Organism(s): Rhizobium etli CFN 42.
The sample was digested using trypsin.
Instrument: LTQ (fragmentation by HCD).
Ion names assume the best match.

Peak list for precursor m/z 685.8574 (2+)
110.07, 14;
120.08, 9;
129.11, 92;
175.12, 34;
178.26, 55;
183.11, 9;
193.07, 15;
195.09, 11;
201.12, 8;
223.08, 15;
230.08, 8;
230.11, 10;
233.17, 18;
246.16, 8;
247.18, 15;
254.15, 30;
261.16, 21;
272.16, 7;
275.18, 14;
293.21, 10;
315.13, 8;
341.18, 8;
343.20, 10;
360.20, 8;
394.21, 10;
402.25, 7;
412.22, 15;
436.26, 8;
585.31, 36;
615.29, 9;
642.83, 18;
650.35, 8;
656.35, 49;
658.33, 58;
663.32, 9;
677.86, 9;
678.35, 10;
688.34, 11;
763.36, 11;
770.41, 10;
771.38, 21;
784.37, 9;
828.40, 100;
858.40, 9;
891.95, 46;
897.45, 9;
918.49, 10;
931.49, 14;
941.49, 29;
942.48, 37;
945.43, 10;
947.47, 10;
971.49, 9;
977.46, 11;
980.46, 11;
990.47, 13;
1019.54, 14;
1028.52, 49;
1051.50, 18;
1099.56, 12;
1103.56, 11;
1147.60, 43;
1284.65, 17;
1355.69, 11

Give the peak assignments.
175.12 [y1] | 183.11 [b2-H2O] | 201.12 [b2] | 230.11 [internal SAA] | 254.15 [b3-H2O] | 272.16 [b3] | 343.20 [b4] | 360.20 [y3] | 412.22 [b5-H2O] | 585.31 [y5] | 656.35 [y6] | 771.38 [y7] | 828.40 [y8] | 941.49 [y9] | 1028.52 [y10] | 1051.50 [b12-NH3] | 1099.56 [y11]

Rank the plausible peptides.
* LSAASLGN(deam)APQGQR, 0.99

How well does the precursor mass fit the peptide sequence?
The calculated value is m/z 685.8548, and the resulting error is +3.8 ppm.